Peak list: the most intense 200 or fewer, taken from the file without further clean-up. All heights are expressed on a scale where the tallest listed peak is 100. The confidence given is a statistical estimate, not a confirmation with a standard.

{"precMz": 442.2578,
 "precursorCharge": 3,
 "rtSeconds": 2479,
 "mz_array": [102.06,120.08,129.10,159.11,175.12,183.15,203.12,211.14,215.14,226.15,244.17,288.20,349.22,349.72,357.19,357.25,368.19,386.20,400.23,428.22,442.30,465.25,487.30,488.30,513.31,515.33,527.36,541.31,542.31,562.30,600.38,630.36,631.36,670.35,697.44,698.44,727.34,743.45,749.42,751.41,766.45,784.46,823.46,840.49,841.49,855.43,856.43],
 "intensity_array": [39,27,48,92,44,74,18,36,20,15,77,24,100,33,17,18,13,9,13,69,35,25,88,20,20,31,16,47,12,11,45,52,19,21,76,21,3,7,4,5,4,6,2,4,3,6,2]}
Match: RAEALEQGILPK 0.99
Modified residues: none
Calculated monoisotopic mass: 1323.7510 Da
Error: +0.4 ppm
Matched intensity: 31%
Backbone bonds with an ion: 8 of 11
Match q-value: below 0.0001
Protein match: Cyclin-dependent kinase 7 (Cdk7, Q03147)
Protein positions: 331-342
Organism: Mus musculus
Fragment ions: 244.17 y2, 428.22 b4, 129.10 y1-H2O, 541.31 b5, 102.06 Imm-E, 670.35 b6, 513.31 a5, 357.25 y3, 357.19 b3, 527.36 y5, 226.15 y2-H2O, 400.23 a4, 542.31 b5 isotope, 855.43 b8, 784.46 y7, 766.45 y7-H2O, 856.43 b8 isotope

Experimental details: Material from Mus musculus was analysed. Recorded for this sample: material: nuclear extract; extract: GFP-trap immunoprecipitate. The protease used was trypsin. Setup: Q Exactive HF-X, HCD.